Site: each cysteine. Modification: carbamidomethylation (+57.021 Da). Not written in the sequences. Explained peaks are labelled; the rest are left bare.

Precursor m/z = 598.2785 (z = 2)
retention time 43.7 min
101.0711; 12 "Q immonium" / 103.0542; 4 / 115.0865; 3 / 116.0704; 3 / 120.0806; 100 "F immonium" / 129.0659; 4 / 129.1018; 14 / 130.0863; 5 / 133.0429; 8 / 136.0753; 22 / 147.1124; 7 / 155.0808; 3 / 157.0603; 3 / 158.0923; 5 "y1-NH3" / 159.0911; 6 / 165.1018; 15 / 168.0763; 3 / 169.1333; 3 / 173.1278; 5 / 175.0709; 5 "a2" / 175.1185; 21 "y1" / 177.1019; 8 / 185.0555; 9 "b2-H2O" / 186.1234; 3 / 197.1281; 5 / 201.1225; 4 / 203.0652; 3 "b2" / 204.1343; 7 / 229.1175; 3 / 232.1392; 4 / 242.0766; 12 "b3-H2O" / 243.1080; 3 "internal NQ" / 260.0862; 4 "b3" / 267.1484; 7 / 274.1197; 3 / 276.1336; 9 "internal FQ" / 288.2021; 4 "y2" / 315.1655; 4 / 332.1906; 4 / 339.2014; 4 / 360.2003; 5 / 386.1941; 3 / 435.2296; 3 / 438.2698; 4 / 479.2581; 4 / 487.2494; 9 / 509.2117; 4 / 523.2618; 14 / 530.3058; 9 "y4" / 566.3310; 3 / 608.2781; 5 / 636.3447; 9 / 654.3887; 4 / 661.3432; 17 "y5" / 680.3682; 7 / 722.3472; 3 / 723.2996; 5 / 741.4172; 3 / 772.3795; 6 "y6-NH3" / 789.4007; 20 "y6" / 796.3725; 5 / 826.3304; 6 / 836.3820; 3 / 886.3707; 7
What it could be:
* DSGFQMNQLR (99%)
Modified residues: none; Molecular formula: C49H78N16O17S; Mass error: -2.3 ppm; Share of listed intensity explained: 47%; Cleavages seen: 7 of 9; Residues the ladder does not order: D1-S2, N7-Q8
Probably mixed in: VPLQQNFQDNQFQGK (3+), giving y1 147.1124, b2 197.1281, y2 204.1343, y3 332.1906, b4 438.2698, y4 479.2581, b5 566.3310, b6 680.3682, y7 836.3820

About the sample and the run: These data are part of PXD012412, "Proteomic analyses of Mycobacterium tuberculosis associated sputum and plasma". Species listed for the study: Mycobacterium tuberculosis and Homo sapiens. Sample conditions: extract: FASP tryptic digest. The peptides result from digestion with trypsin. Spectra were recorded on Q Exactive using HCD fragmentation.